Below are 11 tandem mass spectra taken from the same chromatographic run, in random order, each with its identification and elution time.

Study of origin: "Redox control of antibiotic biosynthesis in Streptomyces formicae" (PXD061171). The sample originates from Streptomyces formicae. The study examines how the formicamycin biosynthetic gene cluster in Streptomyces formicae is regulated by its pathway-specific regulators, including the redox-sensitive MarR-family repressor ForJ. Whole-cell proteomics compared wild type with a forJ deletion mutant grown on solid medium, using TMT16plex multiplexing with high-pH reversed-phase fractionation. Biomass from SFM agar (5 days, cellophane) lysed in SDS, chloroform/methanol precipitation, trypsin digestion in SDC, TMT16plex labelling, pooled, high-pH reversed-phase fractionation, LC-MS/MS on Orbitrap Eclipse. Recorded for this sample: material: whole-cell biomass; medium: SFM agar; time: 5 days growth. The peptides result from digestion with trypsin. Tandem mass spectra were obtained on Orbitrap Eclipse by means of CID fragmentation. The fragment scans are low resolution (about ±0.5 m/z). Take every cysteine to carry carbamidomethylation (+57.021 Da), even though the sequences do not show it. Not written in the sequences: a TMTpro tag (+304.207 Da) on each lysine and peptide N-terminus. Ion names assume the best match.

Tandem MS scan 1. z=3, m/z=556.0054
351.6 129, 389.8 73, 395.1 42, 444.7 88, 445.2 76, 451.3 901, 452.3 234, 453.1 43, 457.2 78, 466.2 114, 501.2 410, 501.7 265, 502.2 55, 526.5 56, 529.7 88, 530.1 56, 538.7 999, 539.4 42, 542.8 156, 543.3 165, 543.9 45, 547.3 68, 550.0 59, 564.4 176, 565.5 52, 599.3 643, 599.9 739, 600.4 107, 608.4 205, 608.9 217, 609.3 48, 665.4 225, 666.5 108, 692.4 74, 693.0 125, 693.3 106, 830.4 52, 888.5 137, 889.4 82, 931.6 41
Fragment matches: 451.3 is y1+, 564.4 is y2+, 665.4 is y3+, 389.8 is y4++, 692.4 is b4+, 395.1 is b5++, 888.5 is b6+, 444.7 is b6++, 501.2 is b7++, 608.4 is b9++, 547.3 is y2-NH3+, 542.8 is b8-H2O++, 599.3 is b9-H2O++, 452.3 is y1+ isotope, 565.5 is y2+ isotope, 666.5 is y3+ isotope, 889.4 is b6+ isotope
Peptide call: TGNDPVITLK (99%)
RT (min): 69.5

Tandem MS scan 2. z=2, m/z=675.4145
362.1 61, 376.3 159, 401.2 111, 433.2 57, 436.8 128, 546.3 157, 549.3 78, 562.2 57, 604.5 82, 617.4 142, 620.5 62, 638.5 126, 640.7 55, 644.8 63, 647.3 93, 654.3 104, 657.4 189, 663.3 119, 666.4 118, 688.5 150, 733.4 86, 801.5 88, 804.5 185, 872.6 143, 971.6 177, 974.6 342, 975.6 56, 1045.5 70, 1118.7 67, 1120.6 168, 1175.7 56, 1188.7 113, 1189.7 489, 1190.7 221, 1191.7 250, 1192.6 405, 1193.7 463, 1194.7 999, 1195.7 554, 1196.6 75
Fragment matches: 549.3 is y5+, 733.4 is y7+, 804.5 is y8+, 974.6 is y10+, 376.3 is b1+, 433.2 is b2+, 546.3 is b3+, 617.4 is b4+, 688.5 is b5+, 801.5 is b6+, 872.6 is b7+, 971.6 is b8+, 1118.7 is b9+, 1175.7 is b10+, 362.1 is y3-NH3+, 666.4 is parent-H2O++, 975.6 is y10+ isotope
Peptide call: AGLAALAVFGR (99%)
RT (min): 92.1

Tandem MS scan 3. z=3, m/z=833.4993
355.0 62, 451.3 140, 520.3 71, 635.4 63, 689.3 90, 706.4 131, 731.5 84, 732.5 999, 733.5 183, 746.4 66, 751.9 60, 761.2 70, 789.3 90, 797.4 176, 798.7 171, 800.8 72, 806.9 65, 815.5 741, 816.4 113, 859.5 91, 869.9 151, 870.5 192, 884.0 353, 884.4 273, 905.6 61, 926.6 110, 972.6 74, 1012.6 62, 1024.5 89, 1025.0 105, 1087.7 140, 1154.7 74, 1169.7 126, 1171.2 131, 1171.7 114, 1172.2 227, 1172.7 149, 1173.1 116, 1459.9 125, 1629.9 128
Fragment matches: 451.3 is y1+, 635.4 is y3+, 732.5 is y4+, 926.6 is y6+, 520.3 is y7++, 1154.7 is y8+, 706.4 is y11++, 905.6 is y15++, 1012.6 is y17++, 746.4 is b5+, 859.5 is b6+, 972.6 is b7+, 1087.7 is b8+, 1459.9 is b12+, 1629.9 is b14+, 815.5 is b14++, 884.0 is b15++, 1025.0 is b18++, 733.5 is y4+ isotope
Peptide call: GITIGILDSGIDLGHPALK (99%)
RT (min): 96.1

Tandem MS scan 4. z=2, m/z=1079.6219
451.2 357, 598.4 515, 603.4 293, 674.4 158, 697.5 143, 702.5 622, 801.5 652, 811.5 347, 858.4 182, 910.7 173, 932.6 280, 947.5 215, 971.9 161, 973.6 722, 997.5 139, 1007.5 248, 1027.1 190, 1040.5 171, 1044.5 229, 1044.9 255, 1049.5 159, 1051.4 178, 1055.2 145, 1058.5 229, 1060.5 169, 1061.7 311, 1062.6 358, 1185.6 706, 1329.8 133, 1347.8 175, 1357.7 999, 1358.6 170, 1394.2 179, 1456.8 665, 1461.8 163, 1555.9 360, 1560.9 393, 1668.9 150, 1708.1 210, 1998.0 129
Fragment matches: 451.2 is y1+, 598.4 is y2+, 697.5 is y3+, 811.5 is y4+, 910.7 is y5+, 997.5 is y6+, 1185.6 is y8+, 1357.7 is y10+, 1456.8 is y11+, 1555.9 is y12+, 1668.9 is y13+, 603.4 is b3+, 702.5 is b4+, 801.5 is b5+, 858.4 is b6+, 973.6 is b7+, 1060.5 is b8+, 1347.8 is b11+, 1461.8 is b12+, 1560.9 is b13+, 1708.1 is b14+, 1329.8 is b11-H2O+, 674.4 is a4+, 1358.6 is y10+ isotope
Peptide call: GQIVVGDSTSVNVFK (99%)
RT (min): 77.5

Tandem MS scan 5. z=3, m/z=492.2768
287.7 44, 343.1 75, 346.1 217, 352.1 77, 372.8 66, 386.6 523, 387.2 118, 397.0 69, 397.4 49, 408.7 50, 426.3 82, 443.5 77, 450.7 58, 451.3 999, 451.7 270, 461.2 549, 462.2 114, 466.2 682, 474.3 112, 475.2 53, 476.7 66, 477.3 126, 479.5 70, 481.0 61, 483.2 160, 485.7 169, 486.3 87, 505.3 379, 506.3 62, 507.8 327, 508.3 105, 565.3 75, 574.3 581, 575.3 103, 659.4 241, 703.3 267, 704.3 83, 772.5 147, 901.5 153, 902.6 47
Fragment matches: 346.1 is y3+, 461.2 is y4+, 574.3 is y5+, 287.7 is y5++, 703.3 is y6+, 352.1 is y6++, 408.7 is y7++, 485.7 is y9++, 505.3 is b2+, 659.4 is b4+, 772.5 is b5+, 386.6 is b5++, 901.5 is b6+, 451.3 is b6++, 507.8 is b7++, 565.3 is b8++, 343.1 is y6-H2O++, 477.3 is a2+, 462.2 is y4+ isotope, 506.3 is b2+ isotope, 575.3 is y5+ isotope, 704.3 is y6+ isotope, 902.6 is b6+ isotope
Peptide call: SLPGLEIDGNR (99%)
RT (min): 70.0

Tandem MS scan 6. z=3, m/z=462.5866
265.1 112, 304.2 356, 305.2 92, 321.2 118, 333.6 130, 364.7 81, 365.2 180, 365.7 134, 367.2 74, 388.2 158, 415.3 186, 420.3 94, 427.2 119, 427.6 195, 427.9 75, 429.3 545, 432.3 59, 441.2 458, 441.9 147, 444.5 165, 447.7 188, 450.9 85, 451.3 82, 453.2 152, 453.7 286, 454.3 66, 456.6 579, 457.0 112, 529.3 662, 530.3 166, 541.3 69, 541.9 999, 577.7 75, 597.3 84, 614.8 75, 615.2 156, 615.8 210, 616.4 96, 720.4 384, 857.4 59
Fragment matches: 432.3 is y4+, 529.3 is y5+, 265.1 is y5++, 333.6 is y6++, 427.2 is y8++, 720.4 is b5+, 857.4 is b6+, 429.3 is b6++, 415.3 is y4-NH3+, 420.3 is b6-H2O++, 597.3 is b10-H2O++, 456.6 is parent-H2O+++, 530.3 is y5+ isotope
Peptide call: AASADHPASVR (98%)
RT (min): 30.0

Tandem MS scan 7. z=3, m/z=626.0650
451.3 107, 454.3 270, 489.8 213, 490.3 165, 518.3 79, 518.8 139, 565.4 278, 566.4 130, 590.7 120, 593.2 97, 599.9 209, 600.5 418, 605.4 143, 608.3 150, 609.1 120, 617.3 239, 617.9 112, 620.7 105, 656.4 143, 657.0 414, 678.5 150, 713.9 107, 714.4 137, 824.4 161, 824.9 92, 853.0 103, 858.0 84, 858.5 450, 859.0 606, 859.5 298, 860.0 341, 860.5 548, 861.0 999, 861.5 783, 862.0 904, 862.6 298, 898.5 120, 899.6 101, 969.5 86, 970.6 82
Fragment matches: 451.3 is y1+, 565.4 is y2+, 678.5 is y3+, 898.5 is y5+, 969.5 is y6+, 454.3 is b3++, 489.8 is b4++, 518.3 is b5++, 599.9 is b6++, 656.4 is b7++, 566.4 is y2+ isotope
Peptide call: KGIAGYLNK (99%)
RT (min): 64.8

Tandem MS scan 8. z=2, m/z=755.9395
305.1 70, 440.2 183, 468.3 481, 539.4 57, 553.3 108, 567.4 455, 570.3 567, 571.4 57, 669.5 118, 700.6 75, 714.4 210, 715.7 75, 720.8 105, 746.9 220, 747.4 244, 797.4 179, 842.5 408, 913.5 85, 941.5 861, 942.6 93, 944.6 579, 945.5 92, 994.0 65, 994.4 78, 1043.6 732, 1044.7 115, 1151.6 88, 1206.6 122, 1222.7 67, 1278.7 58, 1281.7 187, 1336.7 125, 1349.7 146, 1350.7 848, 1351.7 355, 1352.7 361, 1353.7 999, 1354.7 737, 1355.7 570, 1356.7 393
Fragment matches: 570.3 is y5+, 669.5 is y6+, 797.4 is y7+, 944.6 is y8+, 1043.6 is y9+, 468.3 is b1+, 567.4 is b2+, 714.4 is b3+, 842.5 is b4+, 941.5 is b5+, 1151.6 is b7+, 1222.7 is b8+, 1336.7 is b9+, 553.3 is y5-NH3+, 440.2 is a1+, 539.4 is a2+, 913.5 is a5+, 746.9 is parent-H2O++, 571.4 is y5+ isotope, 942.6 is b5+ isotope, 945.5 is y8+ isotope, 1044.7 is y9+ isotope
Peptide call: YVFQVPLANR (99%)
RT (min): 79.9

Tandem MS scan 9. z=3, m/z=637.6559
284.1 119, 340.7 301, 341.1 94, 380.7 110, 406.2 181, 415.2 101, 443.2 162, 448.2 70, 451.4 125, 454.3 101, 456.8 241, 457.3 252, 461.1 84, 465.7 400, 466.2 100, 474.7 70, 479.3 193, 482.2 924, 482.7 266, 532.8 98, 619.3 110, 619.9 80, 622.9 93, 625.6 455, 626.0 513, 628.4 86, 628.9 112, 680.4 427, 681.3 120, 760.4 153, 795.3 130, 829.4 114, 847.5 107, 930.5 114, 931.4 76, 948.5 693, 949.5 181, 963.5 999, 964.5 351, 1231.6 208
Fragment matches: 454.3 is y4+, 680.4 is y6+, 340.7 is y6++, 795.3 is y7+, 963.5 is y9+, 482.2 is y9++, 532.8 is y10++, 619.9 is y12++, 479.3 is b2+, 760.4 is b5+, 847.5 is b6+, 948.5 is b7+, 474.7 is b7++, 1231.6 is b10+, 829.4 is b6-H2O+, 930.5 is b7-H2O+, 451.4 is a2+, 681.3 is y6+ isotope, 931.4 is b7-H2O+ isotope, 949.5 is b7+ isotope, 964.5 is y9+ isotope
Peptide call: SSPPSSTPADPEAAHR (99%)
RT (min): 34.8

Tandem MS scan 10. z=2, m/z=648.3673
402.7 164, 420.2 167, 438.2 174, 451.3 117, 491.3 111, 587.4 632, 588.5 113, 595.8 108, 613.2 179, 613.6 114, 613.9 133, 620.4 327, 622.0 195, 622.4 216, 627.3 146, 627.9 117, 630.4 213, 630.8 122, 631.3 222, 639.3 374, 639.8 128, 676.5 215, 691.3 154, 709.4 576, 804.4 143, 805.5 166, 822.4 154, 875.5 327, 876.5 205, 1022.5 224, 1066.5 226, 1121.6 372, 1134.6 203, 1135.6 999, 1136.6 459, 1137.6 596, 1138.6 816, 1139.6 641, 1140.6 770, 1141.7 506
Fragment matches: 676.5 is y6+, 805.5 is y7+, 491.3 is b2+, 620.4 is b3+, 691.3 is b4+, 804.4 is b5+, 875.5 is b6+, 1022.5 is b7+, 1121.6 is b8+, 639.3 is parent-H2O++, 876.5 is b6+ isotope
Peptide call: GEEALAFVR (99%)
RT (min): 70.6

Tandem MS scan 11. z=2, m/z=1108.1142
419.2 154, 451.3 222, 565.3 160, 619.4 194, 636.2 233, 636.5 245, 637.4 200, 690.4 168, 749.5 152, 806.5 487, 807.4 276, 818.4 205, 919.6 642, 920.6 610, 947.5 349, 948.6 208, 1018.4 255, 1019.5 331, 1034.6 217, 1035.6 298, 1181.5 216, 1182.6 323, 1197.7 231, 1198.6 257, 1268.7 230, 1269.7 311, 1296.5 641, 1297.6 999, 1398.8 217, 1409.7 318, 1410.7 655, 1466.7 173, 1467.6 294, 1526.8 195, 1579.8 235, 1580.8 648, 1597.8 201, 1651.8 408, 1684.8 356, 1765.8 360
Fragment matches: 451.3 is y1+, 565.3 is y2+, 636.5 is y3+, 749.5 is y4+, 806.5 is y5+, 919.6 is y6+, 1034.6 is y7+, 1197.7 is y8+, 1268.7 is y9+, 419.2 is b1+, 619.4 is b3+, 690.4 is b4+, 818.4 is b5+, 947.5 is b6+, 1018.4 is b7+, 1181.5 is b8+, 1296.5 is b9+, 1409.7 is b10+, 1466.7 is b11+, 1579.8 is b12+, 807.4 is y5+ isotope, 948.6 is b6+ isotope
Peptide call: NISAQEAYDLGIANK (99%)
RT (min): 73.7